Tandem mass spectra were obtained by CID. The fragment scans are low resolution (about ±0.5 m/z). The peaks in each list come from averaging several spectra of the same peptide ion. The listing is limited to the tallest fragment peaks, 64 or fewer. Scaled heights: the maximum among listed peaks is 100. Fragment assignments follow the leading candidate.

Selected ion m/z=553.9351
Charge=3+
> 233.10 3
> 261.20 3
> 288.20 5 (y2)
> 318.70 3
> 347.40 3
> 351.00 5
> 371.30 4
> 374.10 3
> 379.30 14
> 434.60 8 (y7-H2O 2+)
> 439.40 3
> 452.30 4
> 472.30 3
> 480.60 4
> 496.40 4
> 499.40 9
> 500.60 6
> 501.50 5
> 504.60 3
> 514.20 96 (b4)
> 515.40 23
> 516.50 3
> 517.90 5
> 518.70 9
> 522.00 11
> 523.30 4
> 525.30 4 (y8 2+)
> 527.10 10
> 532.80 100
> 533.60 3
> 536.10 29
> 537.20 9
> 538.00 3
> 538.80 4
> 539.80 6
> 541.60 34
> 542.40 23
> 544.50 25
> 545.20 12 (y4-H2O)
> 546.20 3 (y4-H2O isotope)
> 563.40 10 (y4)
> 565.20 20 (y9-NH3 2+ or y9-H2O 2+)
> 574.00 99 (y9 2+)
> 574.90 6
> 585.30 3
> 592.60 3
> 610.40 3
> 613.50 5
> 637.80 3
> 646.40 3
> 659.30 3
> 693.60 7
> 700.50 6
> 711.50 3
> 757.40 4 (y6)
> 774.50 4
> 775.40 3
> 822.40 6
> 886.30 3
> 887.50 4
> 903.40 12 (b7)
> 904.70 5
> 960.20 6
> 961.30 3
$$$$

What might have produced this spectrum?
LREDPYEGHQM[Oxidation]LR (confident, 99%)

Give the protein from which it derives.
Golgi to ER traffic protein 4 (get4, O74432), residues 12 to 24.

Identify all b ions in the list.
b4 and b7.

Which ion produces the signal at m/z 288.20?
Peak at m/z 288.20, assigned y2: the last 2 residues (LR), charge 1+.

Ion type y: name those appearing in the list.
y2, y4, y6, y8 and y9.